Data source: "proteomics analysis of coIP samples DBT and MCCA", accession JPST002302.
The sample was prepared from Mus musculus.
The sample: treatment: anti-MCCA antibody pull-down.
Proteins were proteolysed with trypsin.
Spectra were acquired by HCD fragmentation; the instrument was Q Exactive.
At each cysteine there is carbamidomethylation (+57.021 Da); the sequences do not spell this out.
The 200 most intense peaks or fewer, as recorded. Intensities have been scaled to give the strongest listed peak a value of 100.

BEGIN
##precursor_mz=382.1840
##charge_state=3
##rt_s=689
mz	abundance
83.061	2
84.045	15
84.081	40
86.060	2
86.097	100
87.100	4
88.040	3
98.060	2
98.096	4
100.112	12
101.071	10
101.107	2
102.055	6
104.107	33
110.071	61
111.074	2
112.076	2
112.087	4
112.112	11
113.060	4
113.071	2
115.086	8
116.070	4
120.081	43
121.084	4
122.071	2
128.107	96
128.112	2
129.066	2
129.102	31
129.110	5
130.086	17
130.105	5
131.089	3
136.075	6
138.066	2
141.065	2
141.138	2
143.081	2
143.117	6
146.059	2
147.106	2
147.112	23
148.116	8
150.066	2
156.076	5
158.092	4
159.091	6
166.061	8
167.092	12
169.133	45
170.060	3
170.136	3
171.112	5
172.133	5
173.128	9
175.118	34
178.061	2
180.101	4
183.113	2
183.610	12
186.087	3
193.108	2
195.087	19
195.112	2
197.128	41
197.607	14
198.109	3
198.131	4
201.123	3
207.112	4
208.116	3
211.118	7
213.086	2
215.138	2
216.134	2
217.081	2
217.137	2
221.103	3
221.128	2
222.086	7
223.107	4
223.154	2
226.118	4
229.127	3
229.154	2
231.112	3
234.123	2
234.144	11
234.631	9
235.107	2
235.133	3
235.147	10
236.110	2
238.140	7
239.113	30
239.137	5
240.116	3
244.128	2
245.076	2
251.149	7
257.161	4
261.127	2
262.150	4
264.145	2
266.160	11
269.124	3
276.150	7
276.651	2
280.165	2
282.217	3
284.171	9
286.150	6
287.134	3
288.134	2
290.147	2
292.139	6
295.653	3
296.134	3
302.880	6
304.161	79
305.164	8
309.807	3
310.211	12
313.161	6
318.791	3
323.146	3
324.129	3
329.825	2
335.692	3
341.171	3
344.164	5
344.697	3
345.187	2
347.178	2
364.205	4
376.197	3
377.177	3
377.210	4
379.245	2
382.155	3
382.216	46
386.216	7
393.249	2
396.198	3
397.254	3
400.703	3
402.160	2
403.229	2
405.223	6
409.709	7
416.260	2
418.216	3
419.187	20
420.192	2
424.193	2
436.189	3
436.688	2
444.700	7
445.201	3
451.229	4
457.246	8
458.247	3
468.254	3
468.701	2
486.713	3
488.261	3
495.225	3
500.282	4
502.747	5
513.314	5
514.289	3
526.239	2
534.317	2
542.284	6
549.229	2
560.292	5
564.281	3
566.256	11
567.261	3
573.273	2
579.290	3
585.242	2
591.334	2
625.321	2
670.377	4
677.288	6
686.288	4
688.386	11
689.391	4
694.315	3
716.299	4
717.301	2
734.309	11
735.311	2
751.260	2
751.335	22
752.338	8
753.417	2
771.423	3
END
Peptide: (ac)-ITHGQFDER
Conf.: likely, 80%
Alternative assignments: another sequence or form - long shot, 20%
Neutral mass: 1143.530 Da
Ion assignments: y1 at 175.12, y2 at 304.16, y3 at 419.19, y4 at 566.26, y5 at 694.32, y6 at 751.34, y7 2+ at 444.70, y8 2+ at 495.23, b3 2+ at 197.61, b4 at 451.23, b4 2+ at 226.12, b5 at 579.29, b5 2+ at 290.15, y1-NH3 at 158.09, y2-H2O at 286.15, y2-NH3 at 287.13, y3-NH3 at 402.16, y4-NH3 at 549.23, y5-NH3 at 677.29, y6-NH3 at 734.31, y7-NH3 2+ at 436.19, y8-NH3 2+ at 486.71, b2-H2O at 239.14, b3-H2O at 376.20, a1 at 128.11, a2 at 229.15, int(HG-CO) at 167.09, int(GQ) at 186.09, int(HG) at 195.09, int(TH-CO) at 211.12, int(DE-CO) at 217.08, int(TH-H2O) at 221.10, int(TH) at 239.11, int(DE) at 245.08, int(THG) at 296.13, int(HGQ) at 323.15, int(THGQ) at 424.19, immonium E-H2O at 84.05, immonium L/I at 86.10, immonium D at 88.04, immonium Q at 101.07, immonium E at 102.06, immonium H at 110.07, immonium R-NH3 at 112.09, immonium F at 120.08, immonium L/I 13C at 87.10, immonium H 13C at 111.07, immonium F 13C at 121.08, b3 2+ 13C at 198.11, int(TH) 13C at 240.12, y2 13C at 305.16, y3 13C at 420.19, y7-NH3 2+ 13C at 436.69, y7 2+ 13C at 445.20, y4 13C at 567.26, y6-NH3 13C at 735.31, y6 13C at 752.34